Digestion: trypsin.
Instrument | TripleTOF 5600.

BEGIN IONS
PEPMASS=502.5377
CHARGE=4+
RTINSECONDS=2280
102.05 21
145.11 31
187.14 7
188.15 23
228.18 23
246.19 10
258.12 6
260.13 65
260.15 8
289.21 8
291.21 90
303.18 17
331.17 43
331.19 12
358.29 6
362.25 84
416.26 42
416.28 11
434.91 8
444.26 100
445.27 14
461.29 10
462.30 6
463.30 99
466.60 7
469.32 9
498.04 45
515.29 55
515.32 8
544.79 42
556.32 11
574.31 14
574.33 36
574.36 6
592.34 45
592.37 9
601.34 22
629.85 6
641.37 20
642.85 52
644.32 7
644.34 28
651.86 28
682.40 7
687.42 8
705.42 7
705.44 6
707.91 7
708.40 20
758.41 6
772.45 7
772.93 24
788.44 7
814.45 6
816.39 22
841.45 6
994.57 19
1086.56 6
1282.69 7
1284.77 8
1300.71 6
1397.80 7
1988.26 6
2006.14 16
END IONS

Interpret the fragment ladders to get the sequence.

The precursor sits at m/z 502.5377 with charge 4+, so the neutral mass is 2006.122 Da.

Series: y; read from: C-terminus; start: water plus a proton (19.018):
y1 291.21: +272.19 = K(+144.10)
y2 362.25: +71.04 = A
y3 463.30: +101.05 = T
y4 592.34: +129.04 = E
y5 705.42: +113.08 = L/I
Beyond the last y ion, up to the whole peptide (MH+): 1301.71 = a stretch that the mass alone does not identify

Reading the b ions from the N-terminus, with a proton (1.007) as the start:
b1 260.13: +259.12 = D with the terminal +144.10
b2 331.17: +71.04 = A
b3 444.26: +113.09 = L/I
b4 515.29: +71.03 = A
b5 644.34: +129.05 = E
b7 816.39: +172.05 = a gap that may be D + G (this step gives no order)

The complement of y 705.42 lies 486.33 from b 816.39: a stretch that the mass alone does not identify

The steps fix [iTRAQ4plex]-DALAE[172.05 Da][486.33 Da]LETAK[iTRAQ4plex], where a mass stands for residues that they leave open. L stands for leucine or isoleucine, which have the same mass.

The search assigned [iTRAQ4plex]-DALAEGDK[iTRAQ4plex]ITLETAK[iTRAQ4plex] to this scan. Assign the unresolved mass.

Gap 172.05 -> GD (172.048)
Gap 486.33 -> K[iTRAQ4plex]IT (486.329)
Whole peptide: calculated 2006.126 Da, measured 2006.122.

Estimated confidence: confident, 99%
Peak assignments: b1+ = 260.13, y1+ = 291.21, a2+ = 303.18, b2+ = 331.17, y2+ = 362.25, a3+ = 416.26, b3+ = 444.26, y3+ = 463.30, parent-H2O++++ = 498.04, b4+ = 515.29, b8++ = 544.79, y4-H2O+ = 574.33, y4+ = 592.34, b9++ = 601.34, b10-H2O++ = 642.85, b5+ = 644.34, b10++ = 651.86, y10++ = 682.40, y5-H2O+ = 687.42, y5+ = 705.42, b11++ = 708.40, b12++ = 772.93, b13-H2O++ = 814.45, b7+ = 816.39, b11-H2O+ = 1397.80